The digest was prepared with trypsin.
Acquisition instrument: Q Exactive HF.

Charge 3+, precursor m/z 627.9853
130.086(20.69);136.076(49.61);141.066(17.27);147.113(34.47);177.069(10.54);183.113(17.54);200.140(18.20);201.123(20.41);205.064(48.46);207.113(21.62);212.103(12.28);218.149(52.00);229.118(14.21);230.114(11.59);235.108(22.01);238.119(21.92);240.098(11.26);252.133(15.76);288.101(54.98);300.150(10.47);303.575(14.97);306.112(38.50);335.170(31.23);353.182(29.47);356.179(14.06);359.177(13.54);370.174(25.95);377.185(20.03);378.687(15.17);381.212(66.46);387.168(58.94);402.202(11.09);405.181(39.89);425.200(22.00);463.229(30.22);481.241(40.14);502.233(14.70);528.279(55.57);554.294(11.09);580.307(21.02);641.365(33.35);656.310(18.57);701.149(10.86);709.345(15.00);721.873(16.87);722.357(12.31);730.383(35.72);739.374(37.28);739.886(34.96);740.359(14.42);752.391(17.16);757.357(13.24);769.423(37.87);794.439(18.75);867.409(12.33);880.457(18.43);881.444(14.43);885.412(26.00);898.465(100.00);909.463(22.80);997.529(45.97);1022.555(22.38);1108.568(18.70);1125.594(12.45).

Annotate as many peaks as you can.
| m/z | ion |
|---|---|
| 147.113 | y(1) +K |
| 218.149 | y(2) +A |
| 381.212 | y(3) +Y |
| 528.279 | y(4) +F |
| 641.365 | y(5) +L |
| 769.423 | y(6) +Q |
| 898.465 | y(7) +E |
| 997.529 | y(8) +V |
| 1125.594 | y(9) +Q |
| 205.064 | b(2) +M[Oxidation]G |
| 306.112 | b(3) +T |
| 405.181 | b(4) +V |
| 502.233 | b(5) +P |
| 656.310 | b(7) +PG |
| 757.357 | b(8) +T |
| 885.412 | b(9) +Q |
| 130.086 | y(1)-NH3 |
| 200.140 | y(2)-H2O |
| 201.123 | y(2)-NH3 |
| 752.391 | y(6)-NH3 |
| 880.457 | y(7)-H2O |
| 881.444 | y(7)-NH3 |
| 1108.568 | y(9)-NH3 |
| 554.294 | y(9)-H2O++ |
| 730.383 | y(13)-H2O++ |
| 141.066 | b(2)-CH4SO |
| 288.101 | b(3)-H2O |
| 387.168 | b(4)-H2O |
| 867.409 | b(9)-H2O |
| 177.069 | a(2) |
| 377.185 | a(4) |
| 207.113 | int. YA-CO |
| 212.103 | int. TQ-H2O |
| 229.118 | int. VE |
| 230.114 | int. TQ |
| 235.108 | int. YA |
| 252.133 | int. PPG |
| 353.182 | int. PPGT |
| 481.241 | int. PPGTQ |
| 580.307 | int. PPGTQV |
| 136.076 | immonium Y |

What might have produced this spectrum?
  M[Oxidation]GTVPPGTQVEQLFYAK - 99%

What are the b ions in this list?
b2, b3, b4, b5, b7, b8 and b9.